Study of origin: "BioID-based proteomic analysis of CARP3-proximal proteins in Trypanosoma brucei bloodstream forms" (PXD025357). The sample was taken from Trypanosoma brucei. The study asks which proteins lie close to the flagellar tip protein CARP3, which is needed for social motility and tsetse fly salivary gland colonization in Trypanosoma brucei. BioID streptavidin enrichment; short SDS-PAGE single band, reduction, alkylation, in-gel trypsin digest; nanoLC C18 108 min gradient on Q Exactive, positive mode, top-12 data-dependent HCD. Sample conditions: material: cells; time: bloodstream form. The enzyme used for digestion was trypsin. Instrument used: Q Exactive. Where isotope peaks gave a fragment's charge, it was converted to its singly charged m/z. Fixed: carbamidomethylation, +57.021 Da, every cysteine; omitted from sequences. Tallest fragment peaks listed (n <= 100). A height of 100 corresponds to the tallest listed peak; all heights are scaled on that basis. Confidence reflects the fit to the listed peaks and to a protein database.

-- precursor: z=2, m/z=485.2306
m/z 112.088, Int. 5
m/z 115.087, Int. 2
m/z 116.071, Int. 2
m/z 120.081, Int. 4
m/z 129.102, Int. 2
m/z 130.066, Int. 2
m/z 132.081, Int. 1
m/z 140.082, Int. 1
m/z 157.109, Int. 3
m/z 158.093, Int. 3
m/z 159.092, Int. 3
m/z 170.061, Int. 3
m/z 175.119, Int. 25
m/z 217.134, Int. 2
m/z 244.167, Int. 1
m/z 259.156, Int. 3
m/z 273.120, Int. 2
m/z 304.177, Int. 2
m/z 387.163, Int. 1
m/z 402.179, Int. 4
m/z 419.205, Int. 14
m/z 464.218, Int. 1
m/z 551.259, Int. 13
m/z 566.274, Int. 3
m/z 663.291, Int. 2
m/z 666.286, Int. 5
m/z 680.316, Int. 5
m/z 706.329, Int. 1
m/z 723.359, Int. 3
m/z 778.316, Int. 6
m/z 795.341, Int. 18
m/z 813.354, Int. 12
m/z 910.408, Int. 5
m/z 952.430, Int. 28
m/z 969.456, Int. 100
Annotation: {"y1 +R": 175.119, "y4 +FND": 551.259, "y5 +D": 666.286, "y6 +F": 813.354, "b2 +RF": 304.177, "b3 +D": 419.205, "b4 +F": 566.274, "b5 +N": 680.316, "b6 +D": 795.341, "y1-18": 157.109, "y1-17": 158.093, "y2-17": 273.120, "y3-17": 387.163, "b3-17": 402.179, "b5-17": 663.291, "b6-17": 778.316, "precursor": 969.456, "imm(R-17)": 112.088, "imm(F)": 120.081}
Top candidate: RFDFNDR [99%]
Modified residues: none
Bonds covered: 6 of 6
From protein: Sodium stibogluconate resistance protein (Tb07.27E10.660, Q57ZF5)
Position in protein: 409-415
Observed mass: 968.447 Da
Order taken from the database: none